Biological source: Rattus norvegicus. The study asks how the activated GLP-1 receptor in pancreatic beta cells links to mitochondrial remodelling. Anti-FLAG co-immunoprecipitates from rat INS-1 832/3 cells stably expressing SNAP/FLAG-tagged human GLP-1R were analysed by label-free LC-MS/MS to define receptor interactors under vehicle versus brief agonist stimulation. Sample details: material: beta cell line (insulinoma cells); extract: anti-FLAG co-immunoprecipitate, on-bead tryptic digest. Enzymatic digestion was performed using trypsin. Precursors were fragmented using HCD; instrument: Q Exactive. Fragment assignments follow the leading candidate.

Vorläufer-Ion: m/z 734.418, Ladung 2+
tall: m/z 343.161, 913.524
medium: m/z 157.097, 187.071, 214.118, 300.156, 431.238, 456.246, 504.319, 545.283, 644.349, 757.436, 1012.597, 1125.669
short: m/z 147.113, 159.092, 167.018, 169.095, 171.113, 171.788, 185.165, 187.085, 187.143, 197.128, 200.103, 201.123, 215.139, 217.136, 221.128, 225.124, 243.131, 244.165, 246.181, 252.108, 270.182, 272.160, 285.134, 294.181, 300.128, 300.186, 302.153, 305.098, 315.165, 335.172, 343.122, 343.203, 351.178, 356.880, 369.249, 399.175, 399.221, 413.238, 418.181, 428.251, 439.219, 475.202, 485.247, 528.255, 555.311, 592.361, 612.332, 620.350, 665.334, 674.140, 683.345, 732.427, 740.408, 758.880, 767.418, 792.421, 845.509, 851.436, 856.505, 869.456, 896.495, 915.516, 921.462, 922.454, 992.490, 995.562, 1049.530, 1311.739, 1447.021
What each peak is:
* 147.113 = y1
* 157.097 = b1
* 187.071 = int. GE
* 214.118 = b2
* 252.108 = int. NH
* 270.182 = int. LVG
* 285.134 = int. HF
* 294.181 = y2
* 300.156 = int. GEL
* 315.165 = a3
* 343.161 = b3
* 351.178 = int. VNH
* 369.249 = int. LVGV
* 399.175 = int. NHF
* 399.221 = int. GELV
* 428.251 = a4
* 431.238 = y3
* 456.246 = b4
* 528.255 = y4-17
* 545.283 = y4
* 555.311 = b5
* 612.332 = b6
* 644.349 = y5
* 740.408 = y6-17
* 757.436 = y6
* 856.505 = y7
* 896.495 = y8-17
* 913.524 = y8
* 995.562 = y9-17
* 1012.597 = y9
* 1125.669 = y10
* 1311.739 = y12
Rank 1: (+43.01)-IGELVGVLVNHFK
Confidence: 90%
Competing matches: nothing close
Modifications: carbamylation on the N-terminus; Formula: C68H110N18O18; Calculated monoisotopic mass: 1466.8245 Da; Intensity explained: 73%; Protein's organism: Rattus norvegicus; Measured neutral mass: 1466.821 Da; Stretches of unproven order: none